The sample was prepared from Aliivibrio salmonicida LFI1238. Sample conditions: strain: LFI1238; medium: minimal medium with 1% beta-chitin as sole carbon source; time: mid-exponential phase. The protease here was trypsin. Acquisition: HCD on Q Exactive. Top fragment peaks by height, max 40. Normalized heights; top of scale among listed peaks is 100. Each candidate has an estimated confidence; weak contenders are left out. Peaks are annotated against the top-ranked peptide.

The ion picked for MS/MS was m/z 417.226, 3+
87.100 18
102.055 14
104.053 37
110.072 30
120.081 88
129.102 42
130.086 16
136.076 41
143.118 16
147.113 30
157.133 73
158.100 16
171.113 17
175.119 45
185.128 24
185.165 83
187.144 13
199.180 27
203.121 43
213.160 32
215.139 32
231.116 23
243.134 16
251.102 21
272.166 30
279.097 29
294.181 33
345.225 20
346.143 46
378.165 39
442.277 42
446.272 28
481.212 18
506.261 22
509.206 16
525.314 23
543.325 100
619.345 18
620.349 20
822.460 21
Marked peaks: y1+ at 175.119, y3+ at 345.225, y4+ at 446.272, y5+ at 543.325, y5++ at 272.166, b2+ at 231.116, b3+ at 346.143, b4+ at 509.206, y5-H2O+ at 525.314, a2+ at 203.121, a4+ at 481.212, int(VDY) at 378.165, imm. M at 104.053, imm. Y at 136.076
Peptide: MVDYVVPTGIR (confidence 99%)
Modifications: none; Chemical formula: C56H92N14O16S; Monoisotopic mass: 1248.6536 Da; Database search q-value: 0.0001; Protein's organism: Aliivibrio salmonicida; Stretches of unproven order: M1-V2, G9-I10